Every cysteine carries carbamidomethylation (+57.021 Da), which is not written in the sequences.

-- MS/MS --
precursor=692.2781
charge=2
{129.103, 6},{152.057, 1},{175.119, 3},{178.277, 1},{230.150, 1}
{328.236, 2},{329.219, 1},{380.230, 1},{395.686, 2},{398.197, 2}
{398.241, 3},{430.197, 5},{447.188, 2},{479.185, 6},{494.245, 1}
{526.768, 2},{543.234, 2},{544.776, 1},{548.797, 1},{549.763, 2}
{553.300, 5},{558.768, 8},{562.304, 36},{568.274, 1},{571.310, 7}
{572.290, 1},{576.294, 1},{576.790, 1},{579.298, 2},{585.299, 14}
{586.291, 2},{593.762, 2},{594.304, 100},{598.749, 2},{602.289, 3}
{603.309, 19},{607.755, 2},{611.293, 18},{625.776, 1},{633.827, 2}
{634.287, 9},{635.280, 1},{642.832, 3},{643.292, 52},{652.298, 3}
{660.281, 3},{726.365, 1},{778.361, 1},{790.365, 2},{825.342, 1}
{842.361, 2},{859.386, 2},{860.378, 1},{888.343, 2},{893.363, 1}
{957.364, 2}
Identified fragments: 175.119 (y1 +R), 888.343 (y7), 329.219 (b3 +VTK), 790.365 (y7-H3PO4), 395.686 (y7-H3PO4^2), 957.364 (y8-H3PO4), 543.234 (y9-H3PO4^2), 593.762 (y10-H3PO4^2), 398.241 (b4-H3PO4), 479.185 (b4-NH3), 778.361 (b7-H3PO4), 643.292 (precursor-H3PO4^2), 660.281 (precursor-CH4SO^2)
Leading candidate: VTKS[+79.9663]GS[+79.9663]RGM[+15.9949]ER (high, 99%)
Mods: phosphorylation on S4, phosphorylation on S6 and oxidation on M9
Formula: C47H88N18O24P2S
Matched intensity: 23%
Bonds covered: 3 of 10
Measured neutral mass: 1382.542 Da
Residues whose order the peaks leave open: V1-K3, G5-E10

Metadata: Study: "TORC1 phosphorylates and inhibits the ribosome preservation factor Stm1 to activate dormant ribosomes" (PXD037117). Species listed for the study: Saccharomyces cerevisiae and Homo sapiens. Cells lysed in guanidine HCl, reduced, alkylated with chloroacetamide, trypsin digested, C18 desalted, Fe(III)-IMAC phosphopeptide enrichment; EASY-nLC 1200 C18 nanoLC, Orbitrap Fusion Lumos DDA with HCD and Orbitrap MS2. Recorded for this sample: extract: phosphopeptides (Fe(III)-IMAC enrichment). Spectra from Orbitrap Fusion Lumos.